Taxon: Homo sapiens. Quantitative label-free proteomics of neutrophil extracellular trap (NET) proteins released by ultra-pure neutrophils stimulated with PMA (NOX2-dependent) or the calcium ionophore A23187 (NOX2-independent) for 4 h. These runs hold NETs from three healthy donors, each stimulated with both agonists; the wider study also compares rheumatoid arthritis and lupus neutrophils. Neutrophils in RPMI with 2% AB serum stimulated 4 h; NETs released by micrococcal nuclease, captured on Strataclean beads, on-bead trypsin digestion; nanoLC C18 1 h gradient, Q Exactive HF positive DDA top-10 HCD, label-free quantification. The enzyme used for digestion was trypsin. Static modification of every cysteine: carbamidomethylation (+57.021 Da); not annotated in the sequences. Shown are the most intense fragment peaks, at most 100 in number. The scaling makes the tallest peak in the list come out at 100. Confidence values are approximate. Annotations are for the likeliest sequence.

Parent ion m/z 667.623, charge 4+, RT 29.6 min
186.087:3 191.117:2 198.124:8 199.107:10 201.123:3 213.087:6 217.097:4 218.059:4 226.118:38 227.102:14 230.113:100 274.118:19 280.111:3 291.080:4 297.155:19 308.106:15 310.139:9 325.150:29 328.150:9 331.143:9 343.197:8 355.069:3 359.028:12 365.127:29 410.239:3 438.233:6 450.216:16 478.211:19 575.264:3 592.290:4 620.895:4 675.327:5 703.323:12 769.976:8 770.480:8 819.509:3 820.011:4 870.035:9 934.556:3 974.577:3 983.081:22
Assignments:
620.895  y11++
769.976  y14++ +GQL
819.509  y15++ +V
870.035  y16++ +T
934.556  y17++ +E
983.081  y18++ +P
308.106  b2 +FC
365.127  b3 +G
478.211  b4 +L
575.264  b5 +P
703.323  b6 +Q
974.577  y18-NH3++
280.111  a2
450.216  a4
675.327  a6
310.139  internal-PET-H2O
328.150  internal-PET
331.143  internal-CGL
770.480  y14++ M+1
820.011  y15++ M+1
Candidate peptides:
  FCGLPQPETVGQLGTVLRNLKLAR 90%
PTMs: only the fixed ones
Chemical formula: C118H199N35O33S
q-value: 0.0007
Protein match: Myeloperoxidase (MPO, P05164)
Neutral mass: 2666.463 Da